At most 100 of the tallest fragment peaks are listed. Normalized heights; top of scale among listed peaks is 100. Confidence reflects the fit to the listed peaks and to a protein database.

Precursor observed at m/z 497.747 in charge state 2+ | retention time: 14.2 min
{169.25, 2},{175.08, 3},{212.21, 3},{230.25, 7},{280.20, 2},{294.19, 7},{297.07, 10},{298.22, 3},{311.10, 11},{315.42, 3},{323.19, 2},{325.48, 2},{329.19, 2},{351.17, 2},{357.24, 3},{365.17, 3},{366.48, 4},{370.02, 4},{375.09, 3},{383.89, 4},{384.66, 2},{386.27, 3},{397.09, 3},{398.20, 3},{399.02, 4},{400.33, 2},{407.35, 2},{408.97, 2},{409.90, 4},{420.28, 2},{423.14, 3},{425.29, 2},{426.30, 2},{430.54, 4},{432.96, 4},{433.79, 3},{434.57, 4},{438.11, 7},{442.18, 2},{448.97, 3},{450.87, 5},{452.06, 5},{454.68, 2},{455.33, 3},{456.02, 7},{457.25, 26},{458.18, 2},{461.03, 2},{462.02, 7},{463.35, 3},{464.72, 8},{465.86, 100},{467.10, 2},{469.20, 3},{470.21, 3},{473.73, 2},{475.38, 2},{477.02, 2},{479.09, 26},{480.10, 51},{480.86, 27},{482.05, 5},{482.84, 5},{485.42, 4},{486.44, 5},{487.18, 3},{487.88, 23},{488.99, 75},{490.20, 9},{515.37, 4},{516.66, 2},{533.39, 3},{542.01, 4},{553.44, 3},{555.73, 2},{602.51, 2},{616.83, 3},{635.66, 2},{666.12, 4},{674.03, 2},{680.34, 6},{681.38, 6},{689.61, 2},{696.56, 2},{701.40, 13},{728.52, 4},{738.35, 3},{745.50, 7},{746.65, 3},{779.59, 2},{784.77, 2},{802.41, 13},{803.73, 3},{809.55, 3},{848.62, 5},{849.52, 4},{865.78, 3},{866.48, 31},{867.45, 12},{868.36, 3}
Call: KGEAESVM[+15.9949]K - 99%
Chemical formula: C40H71N11O16S
Share of listed intensity explained: 30%
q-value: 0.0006
Organism: Thermaerobacillus caldiproteolyticus
What each peak is: 294.19 -> y2, 297.07 -> b3-H2O, 386.27 -> b4, 480.10 -> y4, 488.99 -> parent-H2O++, 515.37 -> b5, 680.34 -> y6, 701.40 -> b7, 866.48 -> y8, 867.45 -> y8 isotope

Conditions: The biological source of the sample is Thermaerobacillus caldiproteolyticus. Sample details: strain: 1A02591; material: culture supernatant (secretome); medium: casein medium (0.3% casein, 0.2% yeast extract, artificial seawater, pH 7.5); time: 12 h growth at 55°C; extract: TCA/acetone precipitated proteins, trypsin digest; genome: JAEILW000000000. Digest: trypsin. Peptides were fragmented with CID and the spectra were recorded on LTQ Orbitrap Elite. MS2 resolution: low (0.5 m/z tolerance).